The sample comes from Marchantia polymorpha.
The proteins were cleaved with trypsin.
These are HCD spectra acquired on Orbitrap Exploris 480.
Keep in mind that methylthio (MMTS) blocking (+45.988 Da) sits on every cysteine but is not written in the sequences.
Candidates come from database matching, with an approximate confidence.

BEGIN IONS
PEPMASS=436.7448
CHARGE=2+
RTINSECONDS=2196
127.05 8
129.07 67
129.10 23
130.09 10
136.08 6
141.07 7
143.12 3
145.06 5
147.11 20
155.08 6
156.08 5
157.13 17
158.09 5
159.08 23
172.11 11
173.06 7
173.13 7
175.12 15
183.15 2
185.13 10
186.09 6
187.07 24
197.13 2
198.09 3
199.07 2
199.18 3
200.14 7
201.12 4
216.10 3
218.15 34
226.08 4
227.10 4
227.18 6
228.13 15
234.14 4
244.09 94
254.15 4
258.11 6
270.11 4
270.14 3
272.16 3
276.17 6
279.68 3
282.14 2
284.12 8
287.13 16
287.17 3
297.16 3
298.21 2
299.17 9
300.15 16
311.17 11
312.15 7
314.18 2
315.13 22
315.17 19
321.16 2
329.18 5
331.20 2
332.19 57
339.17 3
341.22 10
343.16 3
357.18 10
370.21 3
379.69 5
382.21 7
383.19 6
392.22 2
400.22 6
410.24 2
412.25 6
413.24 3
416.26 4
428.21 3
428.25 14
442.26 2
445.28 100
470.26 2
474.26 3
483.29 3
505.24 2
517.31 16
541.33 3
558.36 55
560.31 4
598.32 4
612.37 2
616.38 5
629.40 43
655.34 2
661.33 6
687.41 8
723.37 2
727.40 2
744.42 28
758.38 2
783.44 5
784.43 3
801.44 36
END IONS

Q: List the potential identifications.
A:
1. AGDAILNAK | confident, 99%

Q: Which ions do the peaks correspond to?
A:
b2: 129.07
y1-H2O: 129.10
y1-NH3: 130.09
int GD-CO: 145.06
y1: 147.11
int AI-CO: 157.13
int NA-CO: 158.09
int GD: 173.06
int AI: 185.13
int NA: 186.09
int IL-CO: 199.18
y2-H2O: 200.14
y2-NH3: 201.12
a3: 216.10
y2: 218.15
b3-H2O: 226.08
int IL: 227.18
int LN: 228.13
b3: 244.09
y5++: 279.68
a4: 287.13
int AIL: 298.21
int LNA: 299.17
int DAI: 300.15
y3-H2O: 314.18
b4: 315.13
y3-NH3: 315.17
y3: 332.19
int ILN: 341.22
y8-H2O++: 392.22
a5: 400.22
int AILN: 412.25
int DAIL: 413.24
b5: 428.21
y4-NH3: 428.25
y4: 445.28
y5-NH3: 541.33
y5: 558.36
y6-NH3: 612.37
y6: 629.40
b7: 655.34
y7-NH3: 727.40
y7: 744.42
y8-H2O: 783.44
y8: 801.44
Further peaks fit a co-eluting peptide: GEAVTAGLR (2+, m/z 437.24): y1 175.12, b2 187.07, b3 258.11, b4 357.18, y4 416.26, y5 517.31, y6 616.38, y7 687.41